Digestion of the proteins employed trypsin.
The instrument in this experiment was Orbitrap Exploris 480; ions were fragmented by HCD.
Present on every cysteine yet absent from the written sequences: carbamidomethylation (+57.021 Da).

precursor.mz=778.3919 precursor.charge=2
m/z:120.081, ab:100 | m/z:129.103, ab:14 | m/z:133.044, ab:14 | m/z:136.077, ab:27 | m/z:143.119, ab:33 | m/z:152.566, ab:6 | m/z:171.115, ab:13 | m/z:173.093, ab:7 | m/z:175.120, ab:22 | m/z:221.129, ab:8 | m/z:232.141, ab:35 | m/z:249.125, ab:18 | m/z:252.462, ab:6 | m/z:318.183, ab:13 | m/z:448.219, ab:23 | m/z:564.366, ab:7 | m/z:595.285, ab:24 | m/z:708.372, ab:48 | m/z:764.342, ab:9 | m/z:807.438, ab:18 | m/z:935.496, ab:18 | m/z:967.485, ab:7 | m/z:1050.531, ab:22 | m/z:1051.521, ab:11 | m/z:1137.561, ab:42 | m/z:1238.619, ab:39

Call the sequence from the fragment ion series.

The neutral mass calculated from the precursor m/z 778.3919 and charge 2+ is 1554.769 Da.

y ions: C-terminus first, starting mass water plus a proton (19.018):
y1 175.120: +156.102 = R
y2 232.141: +57.021 = G
y4 448.219: +216.078 = a gap that could be D + T, or E + S
y5 595.285: +147.066 = F
y6 708.372: +113.087 = L/I
y7 807.438: +99.066 = V
y8 935.496: +128.058 = Q
y9 1050.531: +115.035 = D
y10 1137.561: +87.030 = S
y11 1238.619: +101.058 = T
Remainder from the last y ion to MH+: 317.16 = an unresolved gap

The b ladder begins at 1.007 (a proton) and is read from the N-terminus:
b2 171.115: +170.108 = a gap that could be A + V, or G + L/I
b3 318.183: +147.068 = F

What the steps support is [gap 170.108]FTSDQVLF[gap 216.078]GR; they leave the rest open. Read L as L or I.

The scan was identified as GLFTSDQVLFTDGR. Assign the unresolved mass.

Gap 170.108 -> GL (170.106)
Gap 216.078 -> TD (216.075)
The peptide's calculated mass is 1554.768 Da.

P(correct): 0.99
Marked peaks: 175.120 -> y1 | 232.141 -> y2 | 448.219 -> y4 | 595.285 -> y5 | 708.372 -> y6 | 807.438 -> y7 | 935.496 -> y8 | 1050.531 -> y9 | 1137.561 -> y10 | 1238.619 -> y11 | 171.115 -> b2 | 318.183 -> b3 | 143.119 -> a2 | 221.129 -> FT-CO internal | 249.125 -> FT internal | 120.081 -> imm F